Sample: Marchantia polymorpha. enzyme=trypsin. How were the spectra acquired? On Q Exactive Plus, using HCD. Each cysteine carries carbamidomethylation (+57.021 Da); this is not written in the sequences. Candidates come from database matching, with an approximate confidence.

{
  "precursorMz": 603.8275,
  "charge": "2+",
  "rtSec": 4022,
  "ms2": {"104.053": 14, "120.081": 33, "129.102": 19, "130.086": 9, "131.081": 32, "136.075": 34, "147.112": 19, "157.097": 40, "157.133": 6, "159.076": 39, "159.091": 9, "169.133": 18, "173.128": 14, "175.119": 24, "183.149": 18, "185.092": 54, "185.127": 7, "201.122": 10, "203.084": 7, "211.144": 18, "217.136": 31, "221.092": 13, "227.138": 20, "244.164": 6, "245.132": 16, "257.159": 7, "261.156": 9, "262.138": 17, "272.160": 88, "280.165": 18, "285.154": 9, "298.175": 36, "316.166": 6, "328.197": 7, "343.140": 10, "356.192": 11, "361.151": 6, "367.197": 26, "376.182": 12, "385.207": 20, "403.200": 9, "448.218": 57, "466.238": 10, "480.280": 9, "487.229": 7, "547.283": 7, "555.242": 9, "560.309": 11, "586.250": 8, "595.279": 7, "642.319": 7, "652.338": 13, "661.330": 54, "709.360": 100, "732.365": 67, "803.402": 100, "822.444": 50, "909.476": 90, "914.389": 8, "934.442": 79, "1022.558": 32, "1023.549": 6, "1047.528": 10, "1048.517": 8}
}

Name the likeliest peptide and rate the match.
SPLSLGSVYQR
Estimated confidence: 99%

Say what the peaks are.
136.075 -> imm. Y, 157.097 -> a2, 175.119 -> y1, 185.092 -> b2, 280.165 -> b3-H2O, 298.175 -> b3, 367.197 -> b4-H2O, 385.207 -> b4, 466.238 -> y3, 480.280 -> b5-H2O, 560.309 -> y10^2, 652.338 -> y5, 709.360 -> y6, 822.444 -> y7, 909.476 -> y8, 1022.558 -> y9